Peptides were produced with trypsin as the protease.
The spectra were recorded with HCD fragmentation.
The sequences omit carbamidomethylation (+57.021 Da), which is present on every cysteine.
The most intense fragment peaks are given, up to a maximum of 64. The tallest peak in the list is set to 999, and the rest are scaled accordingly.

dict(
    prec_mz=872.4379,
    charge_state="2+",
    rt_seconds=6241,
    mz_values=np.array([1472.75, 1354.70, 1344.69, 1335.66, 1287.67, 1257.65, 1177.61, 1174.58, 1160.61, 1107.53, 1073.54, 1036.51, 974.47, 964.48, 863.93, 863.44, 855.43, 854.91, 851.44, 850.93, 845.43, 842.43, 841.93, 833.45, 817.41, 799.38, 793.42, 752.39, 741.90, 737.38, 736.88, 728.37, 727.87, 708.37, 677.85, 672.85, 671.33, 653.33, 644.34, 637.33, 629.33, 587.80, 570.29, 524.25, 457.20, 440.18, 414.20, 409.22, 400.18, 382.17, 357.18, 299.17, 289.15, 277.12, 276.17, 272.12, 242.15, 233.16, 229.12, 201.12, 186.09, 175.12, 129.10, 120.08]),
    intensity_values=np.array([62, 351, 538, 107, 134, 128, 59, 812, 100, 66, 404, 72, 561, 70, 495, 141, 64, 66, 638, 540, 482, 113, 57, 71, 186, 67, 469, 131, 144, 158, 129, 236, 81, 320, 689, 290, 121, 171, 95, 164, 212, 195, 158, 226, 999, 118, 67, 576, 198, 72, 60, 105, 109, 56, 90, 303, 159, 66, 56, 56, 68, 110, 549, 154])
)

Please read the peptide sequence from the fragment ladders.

A precursor at m/z 872.4379 with charge 2+ means a neutral mass of 1742.861 Da.

y fragments, read from the C-terminus, starting with one water and one proton (19.018):
y1 175.12: +156.10 = R
y3 409.22: +234.10 = maybe A + Y, or F + S, or H + P; order not shown
y4 524.25: +115.03 = D
y5 637.33: +113.08 = L/I
y6 708.37: +71.04 = A
y7 845.43: +137.06 = H
y8 974.47: +129.04 = E
y9 1073.54: +99.07 = V
y10 1174.58: +101.04 = T
y11 1287.67: +113.09 = L/I
y12 1344.69: +57.02 = G
y13 1472.75: +128.06 = Q
Last y ion to MH+: 271.12 = maybe D + R; order not shown

The b series is read from the N-terminus and starts from a proton (1.007):
b2 272.12: +271.11 = maybe D + R; order not shown
b3 400.18: +128.06 = Q
b4 457.20: +57.02 = G
b5 570.29: +113.09 = L/I
b6 671.33: +101.04 = T
b? 1036.51: +365.18 = a stretch of undetermined residues
b? 1107.53: +71.02 = A
b? 1335.66: +228.13 = maybe D + L/I, or E + V; order not shown
From the final b ion to the whole peptide (MH+ minus water): 390.20 = a stretch of undetermined residues

Reading, N- to C-terminus: (271.11 Da)QGLTVEHALD(234.10 Da)R (unresolved stretches are given as masses). L stands for leucine or isoleucine, which have the same mass.

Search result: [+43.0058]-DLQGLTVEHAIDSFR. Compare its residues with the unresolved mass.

271.11: [+43.0058]-DL, 271.117 by calculation
234.10: SF, 234.100 by calculation
The whole peptide comes to 1742.859 Da, against 1742.861 measured.

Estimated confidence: very high, 99%
Fragment assignments: [(175.12, "y1"), (409.22, "y3"), (524.25, "y4"), (637.33, "y5"), (708.37, "y6"), (845.43, "y7"), (974.47, "y8"), (1073.54, "y9"), (1174.58, "y10"), (587.80, "y10(2+)"), (1287.67, "y11"), (644.34, "y11(2+)"), (1344.69, "y12"), (672.85, "y12(2+)"), (1472.75, "y13"), (736.88, "y13(2+)"), (793.42, "y14(2+)"), (272.12, "b2"), (400.18, "b3"), (457.20, "b4"), (570.29, "b5"), (671.33, "b6"), (1036.51, "b9"), (1107.53, "b10"), (1335.66, "b12"), (727.87, "y13-H2O(2+)"), (728.37, "y13-NH3(2+)"), (382.17, "b3-H2O"), (440.18, "b4-NH3"), (653.33, "b6-H2O"), (752.39, "b7-H2O"), (863.44, "precursor-H2O(2+)"), (863.93, "precursor-NH3(2+)"), (186.09, "internal QG"), (201.12, "internal TV"), (229.12, "internal VE"), (242.15, "internal LQ"), (299.17, "internal LQG"), (120.08, "imm. F"), (737.38, "y13(2+) isotope")]